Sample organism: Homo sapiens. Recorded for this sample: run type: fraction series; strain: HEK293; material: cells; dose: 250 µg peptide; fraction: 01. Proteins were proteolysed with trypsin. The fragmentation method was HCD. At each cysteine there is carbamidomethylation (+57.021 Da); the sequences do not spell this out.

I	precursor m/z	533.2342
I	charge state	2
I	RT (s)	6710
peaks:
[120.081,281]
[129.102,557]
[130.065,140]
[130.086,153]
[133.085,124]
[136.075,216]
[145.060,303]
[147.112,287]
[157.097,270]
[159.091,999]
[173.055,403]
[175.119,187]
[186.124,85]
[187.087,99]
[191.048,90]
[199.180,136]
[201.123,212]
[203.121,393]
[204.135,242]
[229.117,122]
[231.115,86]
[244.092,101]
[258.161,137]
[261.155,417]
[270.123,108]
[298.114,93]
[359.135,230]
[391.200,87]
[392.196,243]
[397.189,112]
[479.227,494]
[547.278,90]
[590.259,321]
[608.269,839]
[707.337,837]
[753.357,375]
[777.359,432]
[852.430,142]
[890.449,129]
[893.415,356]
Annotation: 147.112 y(1) +K, 204.135 y(2) +G, 261.155 y(3) +G, 392.196 y(4) +M, 479.227 y(5) +S, 608.269 y(6) +E, 707.337 y(7) +V, 893.415 y(8) +W, 173.055 b(1) +[Carbamyl]-E, 359.135 b(2) +W, 129.102 y(1)-H2O, 130.086 y(1)-NH3, 186.124 y(2)-H2O, 590.259 y(6)-H2O, 145.060 a(1), 201.123 internal-VE-CO, 229.117 internal-VE, 159.091 Imm-W
Putative peptide: [Carbamyl]-EWVESMGGK
Confidence: very high, 99%
Mods: carbamylation on the N-terminus; Precursor mass error: -5.5 ppm; Backbone bonds with an ion: 8 of 8; Neutral mass: 1064.454 Da